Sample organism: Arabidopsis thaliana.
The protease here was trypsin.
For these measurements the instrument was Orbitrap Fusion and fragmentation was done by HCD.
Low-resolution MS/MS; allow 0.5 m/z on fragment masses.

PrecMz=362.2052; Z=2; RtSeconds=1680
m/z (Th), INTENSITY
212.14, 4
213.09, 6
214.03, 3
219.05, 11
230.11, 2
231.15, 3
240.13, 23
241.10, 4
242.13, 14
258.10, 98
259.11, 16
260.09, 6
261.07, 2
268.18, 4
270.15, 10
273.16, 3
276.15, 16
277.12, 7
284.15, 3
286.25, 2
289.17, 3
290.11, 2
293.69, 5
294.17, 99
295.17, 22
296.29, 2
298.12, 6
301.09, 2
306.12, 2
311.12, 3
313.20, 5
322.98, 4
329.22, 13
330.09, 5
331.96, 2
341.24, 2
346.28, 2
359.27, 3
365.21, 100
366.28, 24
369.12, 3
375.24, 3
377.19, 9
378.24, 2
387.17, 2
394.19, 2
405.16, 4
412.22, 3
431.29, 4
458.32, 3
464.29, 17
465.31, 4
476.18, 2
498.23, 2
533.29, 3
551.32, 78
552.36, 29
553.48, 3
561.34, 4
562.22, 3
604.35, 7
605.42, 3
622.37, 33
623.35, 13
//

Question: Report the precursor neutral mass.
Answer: 722.396 Da, calculated as (m/z − 1.00728) × 2.

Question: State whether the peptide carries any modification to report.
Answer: No, nothing to report.

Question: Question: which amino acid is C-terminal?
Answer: Lysine, i.e. K.

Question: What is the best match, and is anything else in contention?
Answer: TASVAFK [99%]

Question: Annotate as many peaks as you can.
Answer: 365.21 (y3); 294.17 (y2); 551.32 (y5); 622.37 (y6); 552.36 (y5+i); 366.28 (y3+i); 464.29 (y4); 276.15 (y2-H2O or y5²⁺); 242.13 (b3-H2O); 623.35 (y6+i); 604.35 (y6-H2O); 465.31 (y4+i); 533.29 (y5-H2O); 359.27 (b4); 412.22 (b5-H2O); 341.24 (b4-H2O)

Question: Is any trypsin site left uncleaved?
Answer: Zero missed sites.

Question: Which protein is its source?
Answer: Pre-mRNA-splicing factor SLU7-A (SMP1, Q9SHY8), residues 3 to 9 (shared; other genes: 8).

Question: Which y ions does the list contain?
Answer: y2, y3, y4, y5 and y6.

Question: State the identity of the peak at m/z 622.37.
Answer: m/z 622.37 is assigned as y6, that is, the last 6 residues (ASVAFK), charge 1+.